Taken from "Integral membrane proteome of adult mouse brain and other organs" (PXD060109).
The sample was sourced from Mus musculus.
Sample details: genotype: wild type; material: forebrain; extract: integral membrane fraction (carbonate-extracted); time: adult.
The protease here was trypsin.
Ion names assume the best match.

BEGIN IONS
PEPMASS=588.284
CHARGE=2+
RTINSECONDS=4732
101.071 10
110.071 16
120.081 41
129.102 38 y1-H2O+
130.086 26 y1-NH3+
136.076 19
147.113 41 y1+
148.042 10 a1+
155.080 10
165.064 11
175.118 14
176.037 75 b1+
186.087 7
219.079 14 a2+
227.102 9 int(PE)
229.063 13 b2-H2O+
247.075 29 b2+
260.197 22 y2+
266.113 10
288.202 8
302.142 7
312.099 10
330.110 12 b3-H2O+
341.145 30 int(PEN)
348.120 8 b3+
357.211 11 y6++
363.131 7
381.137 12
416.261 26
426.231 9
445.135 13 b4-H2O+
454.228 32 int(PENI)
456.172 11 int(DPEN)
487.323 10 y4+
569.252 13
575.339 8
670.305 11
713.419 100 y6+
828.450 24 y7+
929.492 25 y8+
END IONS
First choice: (+27.99)-M(+15.99)ATDPENIIK
Match confidence: highly likely
PTMs: formylation on the N-terminus and oxidation on M1
Elemental formula: C49H82N12O19S
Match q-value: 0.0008
Protein match: Synaptophysin (Syp, Q62277)
Protein's organism: Mus musculus
Measured neutral mass: 1174.553 Da